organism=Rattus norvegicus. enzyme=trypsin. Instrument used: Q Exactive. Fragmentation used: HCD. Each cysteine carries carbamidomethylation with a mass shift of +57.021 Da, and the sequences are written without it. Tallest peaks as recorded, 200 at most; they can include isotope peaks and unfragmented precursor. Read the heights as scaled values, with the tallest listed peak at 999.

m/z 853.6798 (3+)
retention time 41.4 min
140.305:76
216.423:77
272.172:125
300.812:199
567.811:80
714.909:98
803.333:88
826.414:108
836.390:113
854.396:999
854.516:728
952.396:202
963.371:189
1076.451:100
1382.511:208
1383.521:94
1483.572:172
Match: KCNGEVDCITGEDESGCEEDKK 0.60; or none of these 0.40
Precursor neutral mass: 2558.018 Da
Ion assignments: 952.396 is y8 | 1382.511 is y12 | 1483.572 is y13 | 803.333 is b7 | 963.371 is b8 | 1076.451 is b9 | 1383.521 is y12+i